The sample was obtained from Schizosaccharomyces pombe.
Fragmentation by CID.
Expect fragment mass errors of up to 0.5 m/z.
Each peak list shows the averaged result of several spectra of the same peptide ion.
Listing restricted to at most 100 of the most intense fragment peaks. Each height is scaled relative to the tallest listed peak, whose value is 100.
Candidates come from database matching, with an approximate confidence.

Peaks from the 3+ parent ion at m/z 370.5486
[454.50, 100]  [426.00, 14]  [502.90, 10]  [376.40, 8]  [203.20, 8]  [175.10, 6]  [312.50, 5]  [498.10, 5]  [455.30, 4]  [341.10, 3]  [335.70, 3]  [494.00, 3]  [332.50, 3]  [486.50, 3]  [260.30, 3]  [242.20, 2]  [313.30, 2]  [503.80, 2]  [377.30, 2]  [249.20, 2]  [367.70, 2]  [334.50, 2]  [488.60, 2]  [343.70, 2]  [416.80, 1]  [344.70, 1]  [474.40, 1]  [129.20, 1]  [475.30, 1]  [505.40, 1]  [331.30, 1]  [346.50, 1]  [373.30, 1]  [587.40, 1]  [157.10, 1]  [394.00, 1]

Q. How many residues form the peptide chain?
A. Its length is 10 residues.

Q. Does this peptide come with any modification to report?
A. Nope.

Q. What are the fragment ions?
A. [(486.50, "y4"), (312.50, "y5 2+ +H"), (376.40, "y6 2+ +Q"), (454.50, "y8 2+ +GV"), (498.10, "y9 2+ +S"), (332.50, "y9 3+"), (203.20, "b2 +DS"), (175.10, "a2"), (426.00, "b8 2+ or y7 2+")]

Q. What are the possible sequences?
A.
#1 DSGVQHLILK (0.99)